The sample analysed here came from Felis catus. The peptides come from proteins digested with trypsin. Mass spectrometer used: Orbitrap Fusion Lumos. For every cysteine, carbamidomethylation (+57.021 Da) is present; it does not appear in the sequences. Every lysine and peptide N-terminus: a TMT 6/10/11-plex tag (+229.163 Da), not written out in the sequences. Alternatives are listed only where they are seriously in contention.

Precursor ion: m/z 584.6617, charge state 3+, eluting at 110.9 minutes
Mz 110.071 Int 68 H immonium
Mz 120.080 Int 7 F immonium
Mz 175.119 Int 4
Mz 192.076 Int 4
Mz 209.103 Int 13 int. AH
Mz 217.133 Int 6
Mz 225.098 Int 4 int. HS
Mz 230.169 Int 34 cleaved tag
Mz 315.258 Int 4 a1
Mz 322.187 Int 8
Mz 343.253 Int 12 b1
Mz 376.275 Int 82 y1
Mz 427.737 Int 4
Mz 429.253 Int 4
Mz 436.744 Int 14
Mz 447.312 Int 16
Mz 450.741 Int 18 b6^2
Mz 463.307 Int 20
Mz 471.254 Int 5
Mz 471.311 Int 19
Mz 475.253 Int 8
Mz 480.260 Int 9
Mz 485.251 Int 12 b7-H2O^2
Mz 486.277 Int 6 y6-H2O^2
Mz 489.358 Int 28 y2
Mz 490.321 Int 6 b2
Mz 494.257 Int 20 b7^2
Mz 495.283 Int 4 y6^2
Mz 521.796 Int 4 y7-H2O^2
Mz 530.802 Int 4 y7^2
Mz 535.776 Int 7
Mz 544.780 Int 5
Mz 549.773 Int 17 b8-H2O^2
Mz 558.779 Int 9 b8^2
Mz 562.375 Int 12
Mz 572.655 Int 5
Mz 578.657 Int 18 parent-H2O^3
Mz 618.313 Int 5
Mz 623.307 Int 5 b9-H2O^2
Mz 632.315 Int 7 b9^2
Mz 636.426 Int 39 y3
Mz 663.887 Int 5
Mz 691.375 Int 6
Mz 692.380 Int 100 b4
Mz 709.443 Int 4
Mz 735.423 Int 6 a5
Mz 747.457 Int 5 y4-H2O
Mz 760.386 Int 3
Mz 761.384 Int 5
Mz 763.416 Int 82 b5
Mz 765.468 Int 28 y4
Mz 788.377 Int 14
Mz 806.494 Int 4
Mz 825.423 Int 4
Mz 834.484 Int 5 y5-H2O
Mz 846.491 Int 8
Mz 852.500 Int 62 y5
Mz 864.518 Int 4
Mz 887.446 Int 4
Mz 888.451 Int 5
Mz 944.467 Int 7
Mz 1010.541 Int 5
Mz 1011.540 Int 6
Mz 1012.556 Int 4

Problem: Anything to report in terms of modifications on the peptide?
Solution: None.

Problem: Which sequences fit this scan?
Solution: LFSDAHSEFLK
Match confidence: 0.99

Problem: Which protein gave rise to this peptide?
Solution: Protein disulfide-isomerase (PDIA3, A0ABI8ACP4), residues 163 to 173.

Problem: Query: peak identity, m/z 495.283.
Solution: The identity of the m/z 495.283 peak is y6^2: the last 6 residues (HSEFLK), charge 2+.